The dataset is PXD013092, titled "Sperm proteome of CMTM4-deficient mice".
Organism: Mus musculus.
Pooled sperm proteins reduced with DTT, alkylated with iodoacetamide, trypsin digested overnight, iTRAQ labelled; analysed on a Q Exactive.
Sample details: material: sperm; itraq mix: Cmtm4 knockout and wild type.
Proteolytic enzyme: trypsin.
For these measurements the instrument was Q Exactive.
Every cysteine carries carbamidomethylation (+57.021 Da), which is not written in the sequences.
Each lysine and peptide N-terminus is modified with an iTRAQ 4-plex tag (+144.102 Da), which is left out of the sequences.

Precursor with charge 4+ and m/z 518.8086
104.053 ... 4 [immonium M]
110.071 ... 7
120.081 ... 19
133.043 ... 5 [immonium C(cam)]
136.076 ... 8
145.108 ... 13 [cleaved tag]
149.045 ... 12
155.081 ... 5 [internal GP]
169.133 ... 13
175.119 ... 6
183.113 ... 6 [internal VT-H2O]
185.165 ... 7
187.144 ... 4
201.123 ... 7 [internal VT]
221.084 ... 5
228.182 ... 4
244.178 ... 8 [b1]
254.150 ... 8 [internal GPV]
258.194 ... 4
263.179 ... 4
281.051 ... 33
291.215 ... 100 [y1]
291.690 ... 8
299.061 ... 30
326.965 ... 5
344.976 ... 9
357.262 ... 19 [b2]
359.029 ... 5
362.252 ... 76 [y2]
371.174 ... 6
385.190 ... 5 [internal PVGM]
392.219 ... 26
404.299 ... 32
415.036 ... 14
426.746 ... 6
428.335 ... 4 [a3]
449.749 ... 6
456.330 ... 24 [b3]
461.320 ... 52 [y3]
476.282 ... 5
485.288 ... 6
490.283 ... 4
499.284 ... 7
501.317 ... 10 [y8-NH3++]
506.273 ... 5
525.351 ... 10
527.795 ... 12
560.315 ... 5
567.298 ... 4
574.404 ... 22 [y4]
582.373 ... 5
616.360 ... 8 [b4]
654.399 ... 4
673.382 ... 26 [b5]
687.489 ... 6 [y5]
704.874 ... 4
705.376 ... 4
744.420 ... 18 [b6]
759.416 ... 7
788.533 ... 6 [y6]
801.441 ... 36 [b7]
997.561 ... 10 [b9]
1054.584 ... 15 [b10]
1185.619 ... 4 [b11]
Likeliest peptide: VLVCGAGPVGMVTLLVAK
How sure: 99%
Modified residues: only the fixed ones | Chemical formula: C88[13C]6H166N22[15N]2O23S2 | Matched intensity: 58% | Organism: Mus musculus